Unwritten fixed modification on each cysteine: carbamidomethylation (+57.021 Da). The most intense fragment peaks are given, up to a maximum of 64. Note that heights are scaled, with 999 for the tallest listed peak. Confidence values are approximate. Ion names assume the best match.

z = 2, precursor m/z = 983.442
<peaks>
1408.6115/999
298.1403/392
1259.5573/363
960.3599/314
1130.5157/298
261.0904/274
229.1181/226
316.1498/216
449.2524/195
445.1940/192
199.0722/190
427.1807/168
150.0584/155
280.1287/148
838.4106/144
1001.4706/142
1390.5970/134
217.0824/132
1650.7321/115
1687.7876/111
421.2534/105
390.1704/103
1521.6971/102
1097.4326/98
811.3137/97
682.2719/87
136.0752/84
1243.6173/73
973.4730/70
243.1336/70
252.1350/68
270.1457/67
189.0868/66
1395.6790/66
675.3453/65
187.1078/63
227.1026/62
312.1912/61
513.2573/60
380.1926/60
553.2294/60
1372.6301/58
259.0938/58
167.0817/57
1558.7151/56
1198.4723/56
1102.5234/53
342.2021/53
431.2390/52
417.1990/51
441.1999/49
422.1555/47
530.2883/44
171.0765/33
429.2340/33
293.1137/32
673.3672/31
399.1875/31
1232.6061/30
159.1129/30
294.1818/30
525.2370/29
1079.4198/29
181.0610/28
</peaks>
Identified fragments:
y1 +M	150.0584
y7	960.3599
y8 +H	1097.4326
y9 +T	1198.4723
y11 +PL	1408.6115
y12 +L	1521.6971
y13 +E	1650.7321
b2 +ES	217.0824
b3 +V	316.1498
b4 +E	445.1940
b11	1232.6061
b12 +Y	1395.6790
b14 +YE	1687.7876
y2-H2O	261.0904
y8-H2O	1079.4198
y11-H2O	1390.5970
b2-H2O	199.0722
b3-H2O	298.1403
b4-H2O	427.1807
a2	189.0868
a4	417.1990
int SV-CO	159.1129
int SV	187.1078
int PE	227.1026
int VE	229.1181
int EL	243.1336
int EE	259.0938
int EY	293.1137
int PLT-H2O	294.1818
int PLT	312.1912
int VEL	342.2021
int YEE	422.1555
int SVEL	429.2340
int PLTH	449.2524
int PEYY	553.2294
int PLTHPE	675.3453
int PEYYE	682.2719
int PEYYEE	811.3137
Imm-Y	136.0752
Hits:
1. ESVELPLTHPEYYEEM 99%
Mods: none; Elemental formula: C88H128N18O31S; Calculated monoisotopic mass: 1964.8714 Da; Backbone bonds with an ion: 11 of 15; Measured neutral mass: 1964.869 Da; Order taken from the database: E1-S2, P6-L7, P10-E11, Y13-E14

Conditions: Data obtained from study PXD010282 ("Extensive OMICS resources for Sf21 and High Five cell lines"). Organisms in this study: Spodoptera frugiperda and Trichoplusia ni. Recorded for this sample: strain: High Five; material: cells; extract: tryptic peptides, high pH reversed-phase prefractionated; method: MaxQuant Andromeda peak list, HCD FTMS. The proteins underwent trypsin digestion. Note that fragments of known charge are reported as if singly charged.